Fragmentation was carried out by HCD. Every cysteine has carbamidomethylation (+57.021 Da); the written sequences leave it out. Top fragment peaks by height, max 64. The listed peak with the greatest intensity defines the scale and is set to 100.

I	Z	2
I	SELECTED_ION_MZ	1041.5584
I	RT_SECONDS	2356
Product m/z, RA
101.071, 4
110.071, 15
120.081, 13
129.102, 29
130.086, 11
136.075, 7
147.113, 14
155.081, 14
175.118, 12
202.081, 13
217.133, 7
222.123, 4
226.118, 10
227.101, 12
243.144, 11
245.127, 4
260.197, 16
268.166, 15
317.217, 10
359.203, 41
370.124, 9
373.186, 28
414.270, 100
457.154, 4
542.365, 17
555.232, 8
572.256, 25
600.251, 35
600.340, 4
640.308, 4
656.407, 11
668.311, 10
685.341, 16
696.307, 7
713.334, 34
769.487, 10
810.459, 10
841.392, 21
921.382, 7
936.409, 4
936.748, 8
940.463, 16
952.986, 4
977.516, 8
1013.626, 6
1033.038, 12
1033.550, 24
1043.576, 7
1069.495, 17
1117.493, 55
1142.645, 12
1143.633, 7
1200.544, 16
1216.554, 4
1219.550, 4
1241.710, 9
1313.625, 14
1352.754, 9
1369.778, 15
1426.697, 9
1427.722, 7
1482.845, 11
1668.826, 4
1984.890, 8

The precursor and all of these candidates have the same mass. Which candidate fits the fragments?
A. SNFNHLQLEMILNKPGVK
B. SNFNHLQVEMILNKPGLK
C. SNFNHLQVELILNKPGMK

SNFNHLQVEMILNKPGLK (B). b and y ions matched to peaks: 9 for A, 23 for B and 13 for C.

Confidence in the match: 99%
Fragment matches:
mz,ion
414.270,y4
600.251,b5
713.334,b6
129.102,y1-H2O
572.256,a5
841.392,b7
542.365,y5
1069.495,b9
940.463,b8
1200.544,b10
685.341,a6
260.197,y2
1369.778,y12
268.166,internal-PGL
110.071,immonium H
147.113,y1
155.081,internal-PG
1313.625,b11
202.081,b2
120.081,immonium F
1142.645,y10
1033.038,precursor-NH3++
656.407,y6
243.144,internal-NK
1482.845,y13
130.086,y1-NH3
810.459,y14++
769.487,y7
317.217,y3
1426.697,b12
1352.754,y12-NH3
1241.710,y11
696.307,b6-NH3
1013.626,y9
1668.826,b14
101.071,immonium Q